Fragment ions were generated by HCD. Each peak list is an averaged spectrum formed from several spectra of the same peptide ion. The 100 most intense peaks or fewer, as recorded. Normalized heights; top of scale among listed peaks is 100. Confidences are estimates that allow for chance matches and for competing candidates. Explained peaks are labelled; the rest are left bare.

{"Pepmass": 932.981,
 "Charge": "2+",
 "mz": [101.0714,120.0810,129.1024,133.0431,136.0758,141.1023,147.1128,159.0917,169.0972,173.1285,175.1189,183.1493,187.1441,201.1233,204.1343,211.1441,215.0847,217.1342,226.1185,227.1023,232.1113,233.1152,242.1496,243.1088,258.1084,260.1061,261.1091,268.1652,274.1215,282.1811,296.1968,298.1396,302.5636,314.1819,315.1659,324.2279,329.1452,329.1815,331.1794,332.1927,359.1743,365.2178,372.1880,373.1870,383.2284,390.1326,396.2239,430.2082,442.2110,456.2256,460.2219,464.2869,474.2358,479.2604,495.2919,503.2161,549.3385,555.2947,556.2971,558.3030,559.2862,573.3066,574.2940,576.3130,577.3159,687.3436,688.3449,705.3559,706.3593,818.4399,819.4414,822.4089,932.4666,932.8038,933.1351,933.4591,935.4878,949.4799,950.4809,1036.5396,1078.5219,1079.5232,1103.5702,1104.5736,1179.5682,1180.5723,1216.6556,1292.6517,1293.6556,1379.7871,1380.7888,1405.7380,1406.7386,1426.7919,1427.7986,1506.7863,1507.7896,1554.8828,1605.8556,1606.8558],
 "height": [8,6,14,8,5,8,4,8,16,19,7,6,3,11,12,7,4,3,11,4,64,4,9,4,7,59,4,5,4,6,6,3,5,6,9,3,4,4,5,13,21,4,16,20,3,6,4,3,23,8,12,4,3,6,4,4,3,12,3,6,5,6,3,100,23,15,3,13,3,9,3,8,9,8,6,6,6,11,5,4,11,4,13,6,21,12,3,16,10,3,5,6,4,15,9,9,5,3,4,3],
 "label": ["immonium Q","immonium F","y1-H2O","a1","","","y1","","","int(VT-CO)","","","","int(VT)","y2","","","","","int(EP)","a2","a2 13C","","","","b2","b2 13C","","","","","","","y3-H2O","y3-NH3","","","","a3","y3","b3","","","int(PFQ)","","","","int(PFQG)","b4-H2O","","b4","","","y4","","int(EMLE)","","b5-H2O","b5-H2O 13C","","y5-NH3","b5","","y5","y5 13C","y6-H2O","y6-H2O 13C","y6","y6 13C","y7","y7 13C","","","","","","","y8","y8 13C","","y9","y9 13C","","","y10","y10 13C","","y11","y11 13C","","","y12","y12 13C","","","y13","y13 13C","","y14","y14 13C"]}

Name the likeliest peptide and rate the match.
C[+57.0215]VVTLLTEMLEPFQGK, probability 99%

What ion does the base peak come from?
The peak at m/z 576.3130 is y5: the last 5 residues (PFQGK), charge 1+.

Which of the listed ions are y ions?
y1, y2, y3, y4, y5, y6, y7, y8, y9, y10, y11, y12, y13 and y14.

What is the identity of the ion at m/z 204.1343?
m/z 204.1343 is due to y2, that is, the last 2 residues (GK), charge 1+.